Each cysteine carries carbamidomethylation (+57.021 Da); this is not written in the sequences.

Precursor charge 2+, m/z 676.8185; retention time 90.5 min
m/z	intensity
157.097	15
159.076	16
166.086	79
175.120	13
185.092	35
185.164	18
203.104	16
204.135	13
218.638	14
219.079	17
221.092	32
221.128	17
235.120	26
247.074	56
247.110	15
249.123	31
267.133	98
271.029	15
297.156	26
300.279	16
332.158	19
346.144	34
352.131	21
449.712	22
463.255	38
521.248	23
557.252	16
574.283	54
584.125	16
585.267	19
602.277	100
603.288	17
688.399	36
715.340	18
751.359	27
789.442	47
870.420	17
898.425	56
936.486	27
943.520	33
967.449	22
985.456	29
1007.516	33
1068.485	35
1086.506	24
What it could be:
#1 YGMIHPAQSTTF - 99%
PTMs: none; Formula: C61H89N15O18S; Precursor mass error: -0.5 ppm; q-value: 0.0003; Residues the ladder does not order: Y1-G2, I4-H5, P6-Q8
Peak assignments: 166.09 [y1], 185.09 [internal TT-H2O], 203.10 [internal TT], 221.09 [b2], 235.12 [internal HP], 249.12 [y2-H2O], 267.13 [y2], 297.16 [internal PAQ], 352.13 [b3], 449.71 [b8²⁺], 574.28 [a5], 585.27 [b11-H2O²⁺], 602.28 [b5], 751.36 [y7], 870.42 [y8-H2O], 898.43 [b8], 967.45 [b9-H2O], 985.46 [b9], 1068.49 [b10-H2O], 1086.51 [b10]

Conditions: This sample is of Aquifex aeolicus origin. Sample conditions: strain: VF5; material: cells; medium: SME mineral medium with thiosulfate under H2/CO2; time: late exponential phase; extract: total protein extract (5% SDS), S-Trap digestion. Digestion was done with trypsin. Instrument: Q Exactive (fragmentation by HCD).